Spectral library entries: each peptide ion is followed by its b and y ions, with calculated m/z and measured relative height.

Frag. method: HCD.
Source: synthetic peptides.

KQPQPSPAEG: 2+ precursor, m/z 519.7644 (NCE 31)
205.082|28 (y2); 257.161|24 (b2); 276.119|5 (y3); 333.682|15 (b6++)
354.214|3 (b3); 373.172|86 (y4); 382.208|22 (b7++); 417.727|24 (b8++)
460.204|8 (y5); 482.272|49 (b4); 557.257|65 (y6); 579.325|9 (b5)
666.357|91 (b6); 685.315|4 (y7); 782.368|37 (y8); 834.447|100 (b8)

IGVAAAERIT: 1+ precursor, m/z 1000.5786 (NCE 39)
171.113|33 (b2); 233.150|6 (y2); 270.181|69 (b3); 341.218|40 (b4)
389.251|42 (y3); 412.255|29 (b5); 483.293|20 (b6); 518.293|7 (y4)
589.330|8 (y5); 612.335|11 (b7); 660.367|7 (y6); 731.405|5 (y7)
768.436|100 (b8); 881.520|10 (b9); 887.495|5 (y9)

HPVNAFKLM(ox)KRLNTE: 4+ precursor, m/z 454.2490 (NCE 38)
148.060|99 (y1); 224.619|4 (b4++); 235.119|100 (b2); 249.108|22 (y2)
334.187|37 (b3); 448.230|40 (b4); 454.261|10 (b8++); 484.615|2 (b12+++)
519.267|33 (b5); 522.629|4 (b13+++); 556.312|3 (b14+++); 574.826|8 (y9++)
632.336|7 (y5); 666.336|19 (b6); 740.901|4 (y12++); 760.431|9 (y6)
790.435|4 (y13++); 907.467|4 (y7); 1020.551|4 (y8)

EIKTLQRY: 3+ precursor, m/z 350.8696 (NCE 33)
182.081|16 (y1); 338.182|40 (y2); 371.229|4 (b3); 404.737|5 (y6++)
466.241|100 (y3); 579.325|18 (y4); 680.373|31 (y5); 808.468|2 (y6)

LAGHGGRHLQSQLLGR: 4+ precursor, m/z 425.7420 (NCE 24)
173.116|5 (y3++); 175.119|4 (y1); 185.128|8 (b2); 229.658|4 (y4++)
232.140|33 (y2); 242.150|2 (b3); 337.203|1 (y6++); 343.190|14 (b10+++)
345.224|73 (y3); 372.200|7 (b11+++); 379.209|2 (b4); 393.710|7 (b8++)
414.887|16 (b12+++); 450.252|6 (b9++); 452.581|1 (b13+++); 458.309|51 (y4)
486.939|10 (y13+++); 505.947|49 (y14+++); 514.281|21 (b10++); 529.626|100 (y15+++)
557.797|18 (b11++); 586.367|4 (y5); 621.826|66 (b12++); 632.865|1 (y11++)
649.353|1 (b7); 661.376|12 (y12++); 673.399|9 (y6); 678.368|19 (b13++)
786.412|1 (b8)

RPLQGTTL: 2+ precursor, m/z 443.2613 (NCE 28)
132.102|74 (y1); 233.150|73 (y2); 254.161|17 (b2); 327.190|9 (b6++)
367.245|17 (b3); 495.304|31 (b4); 552.325|38 (b5); 653.373|81 (b6)
754.421|100 (b7)

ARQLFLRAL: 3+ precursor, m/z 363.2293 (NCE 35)
132.102|3 (y1); 178.606|2 (b3++); 203.139|3 (y2); 228.146|46 (b2)
356.204|76 (b3); 359.240|44 (y3); 443.275|3 (b7++); 469.288|37 (b4)
472.324|100 (y4); 508.822|1 (y8++); 616.357|4 (b5); 619.393|36 (y5)
732.477|1 (y6)